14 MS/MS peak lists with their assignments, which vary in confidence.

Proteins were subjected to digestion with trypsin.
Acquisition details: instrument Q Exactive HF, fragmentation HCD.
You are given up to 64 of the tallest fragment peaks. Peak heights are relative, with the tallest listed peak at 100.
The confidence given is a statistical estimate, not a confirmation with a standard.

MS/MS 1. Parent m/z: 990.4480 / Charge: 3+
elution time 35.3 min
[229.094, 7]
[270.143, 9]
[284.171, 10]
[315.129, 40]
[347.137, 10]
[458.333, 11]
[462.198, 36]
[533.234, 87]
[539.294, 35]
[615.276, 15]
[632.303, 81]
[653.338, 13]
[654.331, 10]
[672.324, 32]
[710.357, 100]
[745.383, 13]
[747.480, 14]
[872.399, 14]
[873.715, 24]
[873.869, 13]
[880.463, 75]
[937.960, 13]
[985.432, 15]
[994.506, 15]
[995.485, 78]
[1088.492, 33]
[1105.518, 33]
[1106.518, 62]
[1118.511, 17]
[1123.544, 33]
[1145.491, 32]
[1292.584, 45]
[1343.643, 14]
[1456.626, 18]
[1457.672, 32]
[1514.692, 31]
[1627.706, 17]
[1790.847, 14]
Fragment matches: [(710.357, "y7"), (995.485, "y10"), (880.463, "y9"), (1106.518, "y11-NH3"), (1292.584, "b11"), (539.294, "y5"), (1123.544, "y11"), (1105.518, "y11-H2O"), (1088.492, "b9"), (1457.672, "y14"), (1145.491, "b10"), (672.324, "y13(2+)"), (1514.692, "y15"), (872.399, "b7"), (1343.643, "y13"), (653.338, "y6"), (284.171, "y2"), (229.094, "int. GNG")]
Candidate: LGWSQYHDTGFYGNGYQN[+0.9840]GIGNGPTHK [confident]

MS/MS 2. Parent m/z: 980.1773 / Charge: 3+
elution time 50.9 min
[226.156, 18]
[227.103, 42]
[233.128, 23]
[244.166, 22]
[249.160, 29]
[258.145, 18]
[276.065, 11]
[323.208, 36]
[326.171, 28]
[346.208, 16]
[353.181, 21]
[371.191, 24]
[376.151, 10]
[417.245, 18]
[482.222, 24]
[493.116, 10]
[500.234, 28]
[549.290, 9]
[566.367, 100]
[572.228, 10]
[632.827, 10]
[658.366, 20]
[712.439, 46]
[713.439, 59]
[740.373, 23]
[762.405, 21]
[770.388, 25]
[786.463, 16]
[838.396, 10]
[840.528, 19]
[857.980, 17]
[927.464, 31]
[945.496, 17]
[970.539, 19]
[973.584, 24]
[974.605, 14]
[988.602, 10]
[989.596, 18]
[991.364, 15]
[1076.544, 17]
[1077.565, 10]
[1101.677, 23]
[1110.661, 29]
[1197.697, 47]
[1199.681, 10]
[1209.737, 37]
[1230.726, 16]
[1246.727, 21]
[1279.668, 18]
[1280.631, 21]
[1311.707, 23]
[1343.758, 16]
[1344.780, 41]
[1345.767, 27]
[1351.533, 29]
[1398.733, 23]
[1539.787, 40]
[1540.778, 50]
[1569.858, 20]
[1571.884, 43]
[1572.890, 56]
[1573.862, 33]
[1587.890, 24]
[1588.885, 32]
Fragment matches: [(1540.778, "y13+i"), (1539.787, "y13"), (249.160, "a2"), (770.388, "y13(2+)"), (1398.733, "b12"), (740.373, "b6-H2O"), (1280.631, "y22(2+)"), (1279.668, "y11"), (786.463, "y7"), (838.396, "b7-NH3"), (549.290, "b9(2+)")]
Candidate: YLTDKHPEITTVPYDSYQNAILDLK picked at isotope +1 [unlikely]

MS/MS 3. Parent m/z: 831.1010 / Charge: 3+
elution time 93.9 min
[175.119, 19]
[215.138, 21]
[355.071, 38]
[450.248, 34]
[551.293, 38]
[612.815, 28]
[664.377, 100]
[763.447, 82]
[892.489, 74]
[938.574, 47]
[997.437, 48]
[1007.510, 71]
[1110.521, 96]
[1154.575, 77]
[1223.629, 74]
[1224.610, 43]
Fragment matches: [(664.377, "y6"), (1110.521, "b9"), (763.447, "y7"), (1154.575, "y10"), (1223.629, "b10"), (892.489, "y8"), (1007.510, "y9"), (997.437, "b8"), (551.293, "y5"), (450.248, "y4"), (215.138, "a2"), (175.119, "y1")]
Candidate: EIC[+57.0215]TQHN[+0.9840]ILLIFDEVITAFGR picked at isotope +1 [likely]; or EIC[+57.0215]TQ[+0.9840]HNILLIFDEVITAFGR picked at isotope +1 [unlikely]

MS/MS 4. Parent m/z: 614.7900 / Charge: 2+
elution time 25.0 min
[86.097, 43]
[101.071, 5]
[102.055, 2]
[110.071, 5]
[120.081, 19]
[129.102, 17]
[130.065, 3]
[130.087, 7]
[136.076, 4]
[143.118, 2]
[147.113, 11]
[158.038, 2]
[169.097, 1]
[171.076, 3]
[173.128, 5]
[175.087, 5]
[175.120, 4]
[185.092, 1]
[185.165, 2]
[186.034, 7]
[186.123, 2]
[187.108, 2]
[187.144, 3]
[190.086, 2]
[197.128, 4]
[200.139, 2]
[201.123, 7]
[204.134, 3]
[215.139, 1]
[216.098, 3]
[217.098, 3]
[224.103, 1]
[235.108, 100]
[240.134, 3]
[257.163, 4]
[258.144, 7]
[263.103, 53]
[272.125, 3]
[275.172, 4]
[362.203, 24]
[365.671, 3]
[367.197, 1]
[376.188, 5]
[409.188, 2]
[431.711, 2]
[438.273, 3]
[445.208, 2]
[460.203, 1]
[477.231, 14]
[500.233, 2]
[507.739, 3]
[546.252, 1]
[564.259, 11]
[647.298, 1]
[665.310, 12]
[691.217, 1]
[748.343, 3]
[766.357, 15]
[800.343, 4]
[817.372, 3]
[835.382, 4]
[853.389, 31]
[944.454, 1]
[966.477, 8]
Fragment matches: [(235.108, "a2"), (263.103, "b2"), (86.097, "immonium L/I"), (853.389, "y8"), (362.203, "y3"), (120.081, "immonium F"), (129.102, "y1-H2O"), (766.357, "y7"), (477.231, "y4"), (665.310, "b6"), (147.113, "y1"), (966.477, "y9"), (258.144, "y2-NH3"), (201.123, "int. LS"), (130.087, "y1-NH3"), (173.128, "int. LS-CO"), (101.071, "immonium Q"), (376.188, "b3"), (257.163, "y2-H2O"), (835.382, "y8-H2O"), (275.172, "y2"), (216.098, "int. SQ"), (748.343, "y7-H2O"), (445.208, "b4-H2O"), (647.298, "b6-H2O"), (460.203, "y4-NH3"), (546.252, "b5-H2O")]
Candidate: DFLSTTSN[+0.9840]SQK [confident]

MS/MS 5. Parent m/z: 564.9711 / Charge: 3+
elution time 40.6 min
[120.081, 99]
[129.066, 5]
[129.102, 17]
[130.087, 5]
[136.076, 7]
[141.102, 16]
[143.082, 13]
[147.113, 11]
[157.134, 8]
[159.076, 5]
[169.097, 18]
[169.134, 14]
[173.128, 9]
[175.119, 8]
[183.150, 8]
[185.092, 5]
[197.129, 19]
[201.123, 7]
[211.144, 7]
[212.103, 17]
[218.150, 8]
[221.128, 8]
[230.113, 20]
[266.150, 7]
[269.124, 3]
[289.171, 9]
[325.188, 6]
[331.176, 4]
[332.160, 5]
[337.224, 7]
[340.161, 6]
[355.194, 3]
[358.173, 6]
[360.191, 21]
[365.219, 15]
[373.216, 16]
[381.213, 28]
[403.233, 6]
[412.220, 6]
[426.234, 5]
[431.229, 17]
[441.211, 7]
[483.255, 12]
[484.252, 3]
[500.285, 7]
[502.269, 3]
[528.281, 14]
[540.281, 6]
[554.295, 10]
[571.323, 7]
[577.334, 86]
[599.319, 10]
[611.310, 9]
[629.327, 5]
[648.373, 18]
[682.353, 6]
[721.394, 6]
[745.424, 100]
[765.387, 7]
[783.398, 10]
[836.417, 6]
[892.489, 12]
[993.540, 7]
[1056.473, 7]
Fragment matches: [(745.424, "y7"), (120.081, "immonium F"), (577.334, "y5"), (381.213, "y3"), (360.191, "int. PVY"), (230.113, "b3"), (197.129, "int. PV"), (648.373, "y6"), (169.097, "int. PA"), (212.103, "b3-H2O"), (129.102, "y1-H2O"), (431.229, "int. APVY"), (373.216, "y7(2+)"), (141.102, "int. PA-CO"), (365.219, "int. PAPV"), (169.134, "int. PV-CO"), (528.281, "int. PAPVY"), (143.082, "b2"), (483.255, "b6-H2O"), (892.489, "y8"), (147.113, "y1"), (599.319, "int. PAPVYA"), (554.295, "b7-H2O"), (783.398, "b10-H2O"), (289.171, "y5(2+)"), (611.310, "b8-H2O"), (218.150, "y2"), (266.150, "int. PAP"), (993.540, "y9"), (201.123, "y2-NH3"), (136.076, "immonium Y"), (682.353, "b9-H2O"), (325.188, "b4-H2O"), (159.076, "int. AS"), (426.234, "b5-H2O"), (129.066, "int. GA"), (130.087, "y1-NH3"), (629.327, "b8")]
Candidate: AASLTGAGATFPAPVYAK [confident]

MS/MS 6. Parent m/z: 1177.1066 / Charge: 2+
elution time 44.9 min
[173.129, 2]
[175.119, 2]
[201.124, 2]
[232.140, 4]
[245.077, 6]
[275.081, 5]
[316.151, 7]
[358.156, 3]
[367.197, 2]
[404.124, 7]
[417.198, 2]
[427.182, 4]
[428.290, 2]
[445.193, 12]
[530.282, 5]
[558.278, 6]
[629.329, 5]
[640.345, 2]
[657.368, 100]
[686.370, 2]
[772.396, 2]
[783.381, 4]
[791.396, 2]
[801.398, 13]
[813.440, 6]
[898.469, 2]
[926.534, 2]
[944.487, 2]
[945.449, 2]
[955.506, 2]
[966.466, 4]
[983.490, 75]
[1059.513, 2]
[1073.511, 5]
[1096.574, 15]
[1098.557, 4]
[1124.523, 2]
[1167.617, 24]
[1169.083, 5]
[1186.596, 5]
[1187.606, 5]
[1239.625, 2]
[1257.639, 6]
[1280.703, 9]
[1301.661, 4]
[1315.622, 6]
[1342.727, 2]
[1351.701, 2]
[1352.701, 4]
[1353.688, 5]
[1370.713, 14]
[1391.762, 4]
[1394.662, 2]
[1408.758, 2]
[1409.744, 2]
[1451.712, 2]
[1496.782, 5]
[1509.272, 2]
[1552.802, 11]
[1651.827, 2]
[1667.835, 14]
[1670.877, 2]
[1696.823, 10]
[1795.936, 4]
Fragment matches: none made
Candidate: none found

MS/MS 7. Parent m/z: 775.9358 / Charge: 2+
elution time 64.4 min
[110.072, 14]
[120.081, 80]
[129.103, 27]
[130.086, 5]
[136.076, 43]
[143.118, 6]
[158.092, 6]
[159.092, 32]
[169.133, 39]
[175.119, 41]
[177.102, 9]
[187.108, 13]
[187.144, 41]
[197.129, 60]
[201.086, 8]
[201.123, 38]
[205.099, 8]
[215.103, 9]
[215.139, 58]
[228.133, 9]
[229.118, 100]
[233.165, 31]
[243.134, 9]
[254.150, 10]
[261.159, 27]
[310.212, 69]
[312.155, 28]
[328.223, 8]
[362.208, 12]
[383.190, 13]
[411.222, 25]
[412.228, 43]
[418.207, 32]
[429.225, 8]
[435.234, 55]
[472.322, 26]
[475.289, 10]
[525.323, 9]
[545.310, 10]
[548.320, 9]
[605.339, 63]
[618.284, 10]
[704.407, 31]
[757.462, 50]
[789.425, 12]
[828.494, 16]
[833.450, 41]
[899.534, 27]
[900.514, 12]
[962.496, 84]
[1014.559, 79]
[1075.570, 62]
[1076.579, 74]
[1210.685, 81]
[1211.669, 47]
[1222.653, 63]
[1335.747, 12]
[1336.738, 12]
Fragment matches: [(229.118, "int. EV"), (962.496, "y8"), (120.081, "immonium F"), (1076.579, "y9+i"), (310.212, "b3-H2O"), (605.339, "y5"), (1222.653, "y10"), (1075.570, "y9"), (197.129, "b2-H2O"), (215.139, "b2"), (435.234, "y3"), (136.076, "immonium Y"), (833.450, "y7"), (187.144, "a2"), (175.119, "y1"), (201.123, "int. EV-CO"), (418.207, "y3-NH3"), (704.407, "y6"), (233.165, "int. LF-CO"), (261.159, "int. LF"), (362.208, "int. TLF"), (1335.747, "y11"), (475.289, "b4"), (243.134, "int. LE"), (548.320, "y4"), (328.223, "b3"), (158.092, "y1-NH3")]
Candidate: ITLFLEEVGLPYR picked at isotope +1 [confident]

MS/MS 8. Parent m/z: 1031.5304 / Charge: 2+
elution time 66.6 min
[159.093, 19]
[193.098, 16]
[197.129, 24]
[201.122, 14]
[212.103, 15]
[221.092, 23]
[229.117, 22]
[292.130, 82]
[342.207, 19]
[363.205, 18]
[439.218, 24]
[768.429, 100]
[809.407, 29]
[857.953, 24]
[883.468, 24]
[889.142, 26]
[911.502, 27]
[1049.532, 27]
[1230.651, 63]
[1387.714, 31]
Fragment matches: [(768.429, "y6"), (292.130, "b3"), (883.468, "y7"), (221.092, "b2"), (193.098, "a2")]
Candidate: GYAVLAN[+0.9840]GGYLVDPYFITK [possible]

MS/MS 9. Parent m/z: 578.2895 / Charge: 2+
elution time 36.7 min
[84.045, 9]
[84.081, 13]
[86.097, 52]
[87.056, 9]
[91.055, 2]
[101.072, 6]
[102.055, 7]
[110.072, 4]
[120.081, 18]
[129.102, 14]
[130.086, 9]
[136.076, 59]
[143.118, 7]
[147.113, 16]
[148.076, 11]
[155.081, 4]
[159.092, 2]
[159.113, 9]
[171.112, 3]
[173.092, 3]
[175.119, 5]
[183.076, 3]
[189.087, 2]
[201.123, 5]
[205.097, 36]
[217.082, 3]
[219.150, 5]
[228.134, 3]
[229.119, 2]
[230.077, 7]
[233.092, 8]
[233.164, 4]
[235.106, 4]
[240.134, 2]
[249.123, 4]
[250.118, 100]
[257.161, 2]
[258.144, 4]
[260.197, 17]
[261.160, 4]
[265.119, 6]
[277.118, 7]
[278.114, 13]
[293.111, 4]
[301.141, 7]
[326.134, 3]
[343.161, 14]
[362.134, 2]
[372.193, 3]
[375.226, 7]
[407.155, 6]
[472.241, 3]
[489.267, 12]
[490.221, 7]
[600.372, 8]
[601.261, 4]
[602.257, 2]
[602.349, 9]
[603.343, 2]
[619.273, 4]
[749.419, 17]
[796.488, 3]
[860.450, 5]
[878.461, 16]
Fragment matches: [(250.118, "a2"), (136.076, "immonium Y"), (86.097, "immonium L/I"), (120.081, "immonium F"), (260.197, "y2"), (749.419, "y6"), (878.461, "y7"), (147.113, "y1"), (343.161, "int. IND"), (129.102, "y1-H2O"), (278.114, "b2"), (84.081, "immonium K-NH3"), (489.267, "y4"), (84.045, "immonium E-H2O"), (130.086, "y1-NH3"), (87.056, "a1"), (602.349, "y5"), (102.055, "immonium E"), (230.077, "int. ND"), (375.226, "y3"), (277.118, "int. EF"), (265.119, "int. YE-CO"), (407.155, "b3"), (860.450, "y7-H2O"), (201.123, "int. DI-CO"), (261.160, "int. FI"), (249.123, "int. EF-CO"), (293.111, "int. YE"), (233.164, "int. FI-CO"), (472.241, "y4-NH3"), (228.134, "int. IN"), (229.119, "int. DI")]
Candidate: [+57.0215]-GYEFINDIK [likely]

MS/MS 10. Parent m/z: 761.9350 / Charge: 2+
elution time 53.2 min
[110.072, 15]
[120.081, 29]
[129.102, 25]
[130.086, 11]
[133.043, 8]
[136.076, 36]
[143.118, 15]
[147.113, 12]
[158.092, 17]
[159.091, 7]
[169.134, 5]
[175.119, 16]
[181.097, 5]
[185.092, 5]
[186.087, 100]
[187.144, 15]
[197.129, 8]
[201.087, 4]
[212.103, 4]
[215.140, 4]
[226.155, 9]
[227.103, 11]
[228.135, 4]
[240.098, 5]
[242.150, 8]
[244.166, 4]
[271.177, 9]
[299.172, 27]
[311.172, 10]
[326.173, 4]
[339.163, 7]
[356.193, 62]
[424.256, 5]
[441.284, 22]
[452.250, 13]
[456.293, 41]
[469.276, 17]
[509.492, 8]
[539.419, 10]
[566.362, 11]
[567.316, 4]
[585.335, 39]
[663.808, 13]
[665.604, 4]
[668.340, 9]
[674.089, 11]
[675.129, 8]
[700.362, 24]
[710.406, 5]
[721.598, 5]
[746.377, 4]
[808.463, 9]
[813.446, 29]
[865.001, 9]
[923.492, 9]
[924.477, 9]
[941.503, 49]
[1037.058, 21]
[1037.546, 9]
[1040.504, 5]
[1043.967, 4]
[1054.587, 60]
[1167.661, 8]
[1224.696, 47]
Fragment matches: [(186.087, "b2"), (356.193, "b4"), (1054.587, "y9"), (941.503, "y8"), (1224.696, "y11"), (456.293, "y4"), (585.335, "y5"), (813.446, "y7"), (299.172, "b3"), (700.362, "y6"), (441.284, "a5"), (469.276, "b5"), (158.092, "a2"), (175.119, "y1"), (227.103, "int. EP"), (923.492, "y8-H2O"), (924.477, "y8-NH3"), (271.177, "a3"), (1167.661, "y10"), (242.150, "int. IQ"), (228.135, "int. GIG")]
Candidate: [+57.0215]-AGIGIIQIDEPALR [likely]

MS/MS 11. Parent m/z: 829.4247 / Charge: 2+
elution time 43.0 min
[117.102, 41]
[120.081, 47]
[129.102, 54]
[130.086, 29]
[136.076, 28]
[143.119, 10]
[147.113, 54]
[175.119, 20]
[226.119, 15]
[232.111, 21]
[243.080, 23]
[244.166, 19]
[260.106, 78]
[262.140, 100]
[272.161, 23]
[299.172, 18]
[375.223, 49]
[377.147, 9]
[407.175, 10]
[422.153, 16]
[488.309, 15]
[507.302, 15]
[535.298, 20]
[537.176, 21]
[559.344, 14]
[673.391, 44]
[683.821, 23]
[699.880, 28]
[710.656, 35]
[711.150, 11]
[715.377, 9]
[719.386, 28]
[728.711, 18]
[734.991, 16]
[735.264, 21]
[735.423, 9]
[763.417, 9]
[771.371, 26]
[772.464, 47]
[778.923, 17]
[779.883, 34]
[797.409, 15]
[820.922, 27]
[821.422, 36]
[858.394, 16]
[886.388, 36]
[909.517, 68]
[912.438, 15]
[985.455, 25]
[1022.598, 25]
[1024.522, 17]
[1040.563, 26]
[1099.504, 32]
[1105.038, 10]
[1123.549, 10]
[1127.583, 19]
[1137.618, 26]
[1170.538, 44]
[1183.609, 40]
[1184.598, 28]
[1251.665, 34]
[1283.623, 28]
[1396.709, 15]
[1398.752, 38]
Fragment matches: none made
Candidate: none found

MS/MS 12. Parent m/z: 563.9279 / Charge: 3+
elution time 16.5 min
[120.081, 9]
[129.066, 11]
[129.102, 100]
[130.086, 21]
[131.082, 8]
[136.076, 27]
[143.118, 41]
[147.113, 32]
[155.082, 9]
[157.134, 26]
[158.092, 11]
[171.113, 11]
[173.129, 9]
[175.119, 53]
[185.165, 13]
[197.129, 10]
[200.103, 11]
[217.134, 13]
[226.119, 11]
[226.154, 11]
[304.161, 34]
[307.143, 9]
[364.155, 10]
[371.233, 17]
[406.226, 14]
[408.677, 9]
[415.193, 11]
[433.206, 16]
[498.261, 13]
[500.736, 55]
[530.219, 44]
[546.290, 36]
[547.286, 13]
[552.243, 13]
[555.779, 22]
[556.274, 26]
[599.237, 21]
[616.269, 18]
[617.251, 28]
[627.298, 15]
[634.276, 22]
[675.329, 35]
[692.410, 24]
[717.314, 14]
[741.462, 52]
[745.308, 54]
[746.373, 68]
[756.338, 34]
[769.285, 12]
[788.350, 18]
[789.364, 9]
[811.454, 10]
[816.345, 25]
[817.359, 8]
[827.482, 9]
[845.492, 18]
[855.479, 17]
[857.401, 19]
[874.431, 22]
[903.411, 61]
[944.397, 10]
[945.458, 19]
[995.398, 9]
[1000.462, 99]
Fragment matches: [(746.373, "y6"), (745.308, "b6"), (175.119, "y1"), (530.219, "b4"), (546.290, "y4"), (675.329, "y5"), (304.161, "y2"), (617.251, "b5"), (816.345, "b7"), (874.431, "y7"), (599.237, "b5-H2O"), (857.401, "y7-NH3"), (945.458, "y8"), (788.350, "a7"), (717.314, "a6"), (415.193, "b3"), (158.092, "y1-NH3"), (944.397, "b8"), (364.155, "b6-H2O(2+)"), (408.677, "b7(2+)")]
Candidate: REEDSQAQAEVE[+14.0157]ER [possible]; or REEDSQAQAE[+14.0157]VEER [unlikely]
These differ only in where the modification sits.

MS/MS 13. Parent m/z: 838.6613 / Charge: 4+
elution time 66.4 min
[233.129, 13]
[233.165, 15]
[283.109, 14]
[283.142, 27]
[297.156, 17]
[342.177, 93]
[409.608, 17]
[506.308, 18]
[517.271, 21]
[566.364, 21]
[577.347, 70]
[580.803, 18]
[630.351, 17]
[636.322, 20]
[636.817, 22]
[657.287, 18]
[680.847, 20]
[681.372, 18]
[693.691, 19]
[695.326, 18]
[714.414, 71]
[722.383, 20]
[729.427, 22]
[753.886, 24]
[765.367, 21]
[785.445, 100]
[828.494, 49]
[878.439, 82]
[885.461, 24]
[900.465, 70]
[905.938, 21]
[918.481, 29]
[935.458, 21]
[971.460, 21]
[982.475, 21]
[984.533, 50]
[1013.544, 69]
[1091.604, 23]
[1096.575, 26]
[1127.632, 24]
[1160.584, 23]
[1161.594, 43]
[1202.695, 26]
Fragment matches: [(785.445, "y7"), (342.177, "b3"), (714.414, "y6"), (577.347, "y5"), (900.465, "y8"), (1013.544, "y9"), (1161.594, "y10+i"), (753.886, "y13(2+)"), (1160.584, "y10"), (636.322, "y11-NH3(2+)"), (506.308, "y4"), (580.803, "y10(2+)")]
Candidate: NNIVYFGLDKYDVSSEFAQM[+15.9949]LDAHAAFLR picked at isotope +1 [probable]

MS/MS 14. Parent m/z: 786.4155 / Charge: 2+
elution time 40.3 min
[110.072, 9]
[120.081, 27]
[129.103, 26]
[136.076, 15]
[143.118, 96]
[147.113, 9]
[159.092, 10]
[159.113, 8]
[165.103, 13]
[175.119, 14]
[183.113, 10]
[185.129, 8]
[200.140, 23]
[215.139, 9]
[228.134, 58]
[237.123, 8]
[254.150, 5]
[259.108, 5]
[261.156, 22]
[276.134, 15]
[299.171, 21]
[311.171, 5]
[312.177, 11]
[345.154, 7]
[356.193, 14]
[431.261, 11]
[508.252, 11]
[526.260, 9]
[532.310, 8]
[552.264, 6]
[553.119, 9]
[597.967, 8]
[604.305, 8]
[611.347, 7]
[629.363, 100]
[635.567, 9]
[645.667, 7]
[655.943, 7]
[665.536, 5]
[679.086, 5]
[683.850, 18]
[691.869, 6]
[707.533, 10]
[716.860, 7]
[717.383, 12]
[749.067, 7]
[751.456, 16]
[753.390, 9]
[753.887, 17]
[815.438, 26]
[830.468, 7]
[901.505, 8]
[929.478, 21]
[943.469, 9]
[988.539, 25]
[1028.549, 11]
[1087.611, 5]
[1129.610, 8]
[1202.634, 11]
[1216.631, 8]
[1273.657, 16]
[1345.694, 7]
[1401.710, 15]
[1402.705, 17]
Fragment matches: [(629.363, "y7"), (143.118, "a1"), (228.134, "b2"), (129.103, "y1-H2O"), (815.438, "y8"), (200.140, "a2"), (261.156, "y3"), (299.171, "b3"), (929.478, "y9"), (1402.705, "y15+i"), (1273.657, "y13"), (1401.710, "y15"), (356.193, "b4"), (1028.549, "y10"), (431.261, "y5"), (159.092, "immonium W"), (526.260, "b6-H2O"), (943.469, "b9"), (147.113, "y1"), (1129.610, "y11"), (532.310, "y6"), (1216.631, "y12"), (611.347, "y7-H2O")]
Candidate: [+57.0215]-IGAGSTVNWPTGLGGK [probable]